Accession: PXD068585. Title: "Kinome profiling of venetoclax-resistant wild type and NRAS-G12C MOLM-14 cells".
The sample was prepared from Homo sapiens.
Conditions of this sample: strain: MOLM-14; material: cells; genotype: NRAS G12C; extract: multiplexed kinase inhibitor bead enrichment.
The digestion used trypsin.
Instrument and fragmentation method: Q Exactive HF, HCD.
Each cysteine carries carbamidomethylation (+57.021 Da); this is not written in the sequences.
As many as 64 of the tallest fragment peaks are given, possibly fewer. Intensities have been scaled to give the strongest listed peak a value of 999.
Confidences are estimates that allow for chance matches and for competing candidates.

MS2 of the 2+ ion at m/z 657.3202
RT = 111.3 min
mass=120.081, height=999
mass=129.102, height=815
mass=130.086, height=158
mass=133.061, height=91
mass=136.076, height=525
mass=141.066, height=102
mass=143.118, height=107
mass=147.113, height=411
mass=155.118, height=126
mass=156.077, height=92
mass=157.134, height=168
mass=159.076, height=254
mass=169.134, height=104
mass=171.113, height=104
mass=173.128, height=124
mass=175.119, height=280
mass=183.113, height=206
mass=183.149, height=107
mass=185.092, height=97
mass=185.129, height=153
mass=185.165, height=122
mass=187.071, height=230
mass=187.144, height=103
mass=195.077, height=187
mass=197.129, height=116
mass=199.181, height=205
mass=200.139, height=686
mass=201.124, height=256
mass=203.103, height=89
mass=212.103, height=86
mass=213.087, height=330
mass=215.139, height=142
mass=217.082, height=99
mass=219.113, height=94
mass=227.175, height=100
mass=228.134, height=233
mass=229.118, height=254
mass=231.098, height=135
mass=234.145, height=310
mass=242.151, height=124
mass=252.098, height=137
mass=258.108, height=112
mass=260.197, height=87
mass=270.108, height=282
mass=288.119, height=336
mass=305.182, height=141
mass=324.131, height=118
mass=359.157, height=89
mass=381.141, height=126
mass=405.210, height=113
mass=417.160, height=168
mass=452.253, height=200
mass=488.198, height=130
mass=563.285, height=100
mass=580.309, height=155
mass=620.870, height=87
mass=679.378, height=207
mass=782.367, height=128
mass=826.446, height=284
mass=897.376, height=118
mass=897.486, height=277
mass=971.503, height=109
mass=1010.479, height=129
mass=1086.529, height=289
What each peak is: 120.081: imm F; 129.102: y1-H2O+; 130.086: y1-NH3+; 147.113: y1+; 203.103: a2+; 213.087: b2-H2O+; 231.098: b2+; 234.145: y2+; 258.108: int GEA; 270.108: b3-H2O+; 288.119: b3+; 305.182: y3+; 359.157: int TGEA; 405.210: y7-NH3++; 417.160: b4+; 452.253: y4+; 488.198: b5+; 563.285: y5-NH3+; 580.309: y5+; 679.378: y6+; 826.446: y7+; 897.486: y8+
Potential peptides:
1. [Acetyl]-STGEAFVQFASK [fairly high, 90%]
Calculated monoisotopic mass: 1312.6299 Da
Error: -3.1 ppm
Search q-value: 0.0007
Neutral mass: 1312.626 Da
Stretches of unproven order: S1-T2